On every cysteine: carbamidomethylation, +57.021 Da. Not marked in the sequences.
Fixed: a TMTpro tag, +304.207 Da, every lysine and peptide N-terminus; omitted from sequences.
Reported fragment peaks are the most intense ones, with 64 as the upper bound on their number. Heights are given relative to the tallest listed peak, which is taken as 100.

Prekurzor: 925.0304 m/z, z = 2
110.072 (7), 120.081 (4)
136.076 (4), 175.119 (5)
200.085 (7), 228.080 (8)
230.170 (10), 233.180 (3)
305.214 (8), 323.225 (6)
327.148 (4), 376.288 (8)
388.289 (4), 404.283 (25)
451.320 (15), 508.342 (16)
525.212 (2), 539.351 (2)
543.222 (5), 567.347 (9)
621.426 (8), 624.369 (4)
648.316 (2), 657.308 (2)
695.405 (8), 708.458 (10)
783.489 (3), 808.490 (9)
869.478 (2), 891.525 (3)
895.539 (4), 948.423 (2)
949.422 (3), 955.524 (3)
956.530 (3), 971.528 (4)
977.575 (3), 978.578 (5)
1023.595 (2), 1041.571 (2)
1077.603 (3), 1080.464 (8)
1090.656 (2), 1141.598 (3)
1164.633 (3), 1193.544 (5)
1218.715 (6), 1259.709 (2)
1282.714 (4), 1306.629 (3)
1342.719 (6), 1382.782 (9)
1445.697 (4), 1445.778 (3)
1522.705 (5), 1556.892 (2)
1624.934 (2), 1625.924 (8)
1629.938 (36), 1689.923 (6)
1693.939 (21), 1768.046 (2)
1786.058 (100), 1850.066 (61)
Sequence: VYGALM(+15.99)WSLGK 99%
Mods: oxidation on M6 | Elemental formula: C74[13C]14H139N15[15N]4O21S | Matched intensity: 30% | Precursor neutral mass: 1848.046 Da
Peak identities:
immonium Y	136.076
tag ion	305.214
a1	376.288
b1	404.283
y1	451.320
y2	508.342
a2	539.351
b2	567.347
y3	621.426
b3	624.369
b4	695.405
y4	708.458
b5	808.490
b6-CH4SO	891.525
b6	955.524
y6-CH4SO	977.575
y6	1041.571
b7-CH4SO	1077.603
y7-CH4SO	1090.656
b7	1141.598
b8-CH4SO	1164.633
y9-CH4SO	1218.715
y9	1282.714
y10	1445.778

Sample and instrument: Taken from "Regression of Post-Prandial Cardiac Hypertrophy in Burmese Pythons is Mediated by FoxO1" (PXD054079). The sample comes from Python bivittatus. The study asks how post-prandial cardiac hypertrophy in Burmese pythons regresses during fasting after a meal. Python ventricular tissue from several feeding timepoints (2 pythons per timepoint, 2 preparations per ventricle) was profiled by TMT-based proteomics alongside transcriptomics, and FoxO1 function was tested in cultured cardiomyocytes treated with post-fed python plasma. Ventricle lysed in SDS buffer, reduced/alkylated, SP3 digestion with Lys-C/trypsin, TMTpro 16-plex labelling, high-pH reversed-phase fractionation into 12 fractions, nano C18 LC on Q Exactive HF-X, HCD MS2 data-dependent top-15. Sample conditions: material: heart ventricle tissue; mixed: pooled feeding timepoints (TMT multiplex). Peptides were generated by digestion with trypsin. The experiment used Q Exactive HF-X as its mass spectrometer. Multiply charged fragments may be listed at their singly charged m/z, since the data were charge-deconvoluted.